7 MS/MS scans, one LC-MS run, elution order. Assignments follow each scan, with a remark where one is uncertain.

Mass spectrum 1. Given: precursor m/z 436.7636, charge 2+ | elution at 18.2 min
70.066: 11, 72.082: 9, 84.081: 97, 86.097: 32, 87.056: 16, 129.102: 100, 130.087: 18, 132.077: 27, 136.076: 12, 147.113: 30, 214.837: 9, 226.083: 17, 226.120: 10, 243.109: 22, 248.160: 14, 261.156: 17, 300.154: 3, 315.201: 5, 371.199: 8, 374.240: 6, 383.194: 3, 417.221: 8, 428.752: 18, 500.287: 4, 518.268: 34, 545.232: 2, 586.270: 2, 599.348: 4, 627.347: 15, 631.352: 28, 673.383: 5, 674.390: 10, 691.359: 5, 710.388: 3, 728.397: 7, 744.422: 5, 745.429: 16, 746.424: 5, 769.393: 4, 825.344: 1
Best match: KAAEVLNK
Confidence: 0.85
Alternatives: none
Chemical formula: C38H69N11O12
Precursor mass error: -0.1 ppm
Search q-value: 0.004
Fragment annotation:
70.066: 11 [unknown], 72.082: 9 [imm V], 84.081: 97 [imm K-NH3], 86.097: 32 [imm L/I], 87.056: 16 [imm N], 129.102: 100 [y1-H2O], 130.087: 18 [y1-NH3], 132.077: 27 [unknown], 136.076: 12 [unknown], 147.113: 30 [y1], 214.837: 9 [unknown], 226.083: 17 [unknown], 226.120: 10 [unknown], 243.109: 22 [unknown], 248.160: 14 [unknown], 261.156: 17 [y2], 300.154: 3 [unknown], 315.201: 5 [unknown], 371.199: 8 [unknown], 374.240: 6 [y3], 383.194: 3 [b4-NH3], 417.221: 8 [unknown], 428.752: 18 [unknown], 500.287: 4 [unknown], 518.268: 34 [unknown], 545.232: 2 [unknown], 586.270: 2 [unknown], 599.348: 4 [unknown], 627.347: 15 [unknown], 631.352: 28 [unknown], 673.383: 5 [y6], 674.390: 10 [unknown], 691.359: 5 [unknown], 710.388: 3 [unknown], 728.397: 7 [unknown], 744.422: 5 [y7], 745.429: 16 [unknown], 746.424: 5 [unknown], 769.393: 4 [unknown], 825.344: 1 [unknown]

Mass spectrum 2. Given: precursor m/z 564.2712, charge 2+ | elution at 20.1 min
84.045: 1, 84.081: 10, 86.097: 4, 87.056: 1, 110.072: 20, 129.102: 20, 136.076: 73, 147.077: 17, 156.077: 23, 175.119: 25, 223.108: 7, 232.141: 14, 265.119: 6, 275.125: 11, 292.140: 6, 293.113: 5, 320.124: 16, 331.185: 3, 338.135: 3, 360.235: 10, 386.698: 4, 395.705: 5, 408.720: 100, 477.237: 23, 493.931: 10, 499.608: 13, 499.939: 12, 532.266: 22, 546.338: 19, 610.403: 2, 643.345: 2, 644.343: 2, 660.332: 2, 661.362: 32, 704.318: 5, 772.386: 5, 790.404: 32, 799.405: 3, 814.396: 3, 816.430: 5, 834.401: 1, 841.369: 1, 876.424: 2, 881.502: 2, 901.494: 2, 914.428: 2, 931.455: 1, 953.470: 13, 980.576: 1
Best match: unassigned

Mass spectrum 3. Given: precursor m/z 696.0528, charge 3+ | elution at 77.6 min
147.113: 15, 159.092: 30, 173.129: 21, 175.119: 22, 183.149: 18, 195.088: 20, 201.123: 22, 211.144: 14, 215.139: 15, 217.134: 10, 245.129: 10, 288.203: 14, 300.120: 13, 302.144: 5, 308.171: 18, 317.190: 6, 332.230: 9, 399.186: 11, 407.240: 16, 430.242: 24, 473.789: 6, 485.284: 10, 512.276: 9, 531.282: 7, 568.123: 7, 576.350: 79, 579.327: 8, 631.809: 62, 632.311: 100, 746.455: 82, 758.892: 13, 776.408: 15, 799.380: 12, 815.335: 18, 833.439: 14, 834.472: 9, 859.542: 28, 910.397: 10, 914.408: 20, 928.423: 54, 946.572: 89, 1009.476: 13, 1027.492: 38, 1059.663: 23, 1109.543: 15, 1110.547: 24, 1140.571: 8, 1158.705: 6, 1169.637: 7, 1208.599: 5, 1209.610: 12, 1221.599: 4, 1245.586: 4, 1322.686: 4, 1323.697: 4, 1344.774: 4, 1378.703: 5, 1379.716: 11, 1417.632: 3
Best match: unknown

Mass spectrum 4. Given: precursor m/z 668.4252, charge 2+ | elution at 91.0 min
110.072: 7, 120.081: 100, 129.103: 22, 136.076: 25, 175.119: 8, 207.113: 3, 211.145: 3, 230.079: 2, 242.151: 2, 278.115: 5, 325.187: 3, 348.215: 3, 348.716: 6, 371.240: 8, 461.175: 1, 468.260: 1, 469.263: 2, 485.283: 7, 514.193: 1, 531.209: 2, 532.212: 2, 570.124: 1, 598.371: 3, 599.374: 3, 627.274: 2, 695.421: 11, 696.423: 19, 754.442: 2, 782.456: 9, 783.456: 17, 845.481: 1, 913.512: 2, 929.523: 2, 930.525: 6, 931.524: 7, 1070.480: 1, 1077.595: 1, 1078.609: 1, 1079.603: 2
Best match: no reliable match

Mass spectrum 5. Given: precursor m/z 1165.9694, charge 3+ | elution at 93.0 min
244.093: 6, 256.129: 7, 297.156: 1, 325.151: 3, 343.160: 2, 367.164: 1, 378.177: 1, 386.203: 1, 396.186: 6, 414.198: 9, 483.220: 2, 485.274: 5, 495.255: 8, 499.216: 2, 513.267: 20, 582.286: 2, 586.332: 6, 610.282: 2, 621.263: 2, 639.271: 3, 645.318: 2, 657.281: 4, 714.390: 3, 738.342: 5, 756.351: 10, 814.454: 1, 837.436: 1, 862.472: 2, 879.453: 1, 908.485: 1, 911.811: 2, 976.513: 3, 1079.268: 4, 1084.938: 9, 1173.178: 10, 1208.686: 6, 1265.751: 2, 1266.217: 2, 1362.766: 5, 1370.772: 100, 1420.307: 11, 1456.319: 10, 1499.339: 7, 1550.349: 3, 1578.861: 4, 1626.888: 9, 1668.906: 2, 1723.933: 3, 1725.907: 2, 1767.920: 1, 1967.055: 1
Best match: unknown

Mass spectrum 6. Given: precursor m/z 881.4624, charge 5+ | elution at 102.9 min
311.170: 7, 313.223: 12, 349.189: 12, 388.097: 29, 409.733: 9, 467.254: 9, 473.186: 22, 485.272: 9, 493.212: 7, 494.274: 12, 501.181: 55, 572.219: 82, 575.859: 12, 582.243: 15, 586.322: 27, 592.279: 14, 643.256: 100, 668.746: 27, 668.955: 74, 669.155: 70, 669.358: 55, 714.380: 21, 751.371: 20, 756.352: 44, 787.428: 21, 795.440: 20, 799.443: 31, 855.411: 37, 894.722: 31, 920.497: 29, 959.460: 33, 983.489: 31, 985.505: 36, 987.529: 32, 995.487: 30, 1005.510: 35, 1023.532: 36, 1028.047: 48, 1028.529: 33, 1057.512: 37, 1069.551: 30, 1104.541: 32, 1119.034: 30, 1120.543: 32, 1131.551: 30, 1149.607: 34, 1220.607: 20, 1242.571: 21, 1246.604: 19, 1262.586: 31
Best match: no confident match

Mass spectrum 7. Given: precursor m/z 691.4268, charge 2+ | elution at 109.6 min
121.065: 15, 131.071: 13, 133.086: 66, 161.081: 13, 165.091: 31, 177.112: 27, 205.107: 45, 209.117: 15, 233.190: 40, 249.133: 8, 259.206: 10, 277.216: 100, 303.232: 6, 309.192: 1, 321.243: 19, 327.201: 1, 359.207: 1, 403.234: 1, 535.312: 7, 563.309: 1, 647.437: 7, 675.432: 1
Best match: no reliable match

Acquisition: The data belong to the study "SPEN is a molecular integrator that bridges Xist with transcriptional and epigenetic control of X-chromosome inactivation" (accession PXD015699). Source organism: Mus musculus. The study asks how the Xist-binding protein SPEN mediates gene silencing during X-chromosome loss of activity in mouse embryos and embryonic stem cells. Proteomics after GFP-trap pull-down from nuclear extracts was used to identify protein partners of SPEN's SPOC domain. Recorded for this sample: material: nuclear extract; extract: GFP-trap immunoprecipitate. Enzyme: trypsin. Acquisition: HCD on Q Exactive HF-X.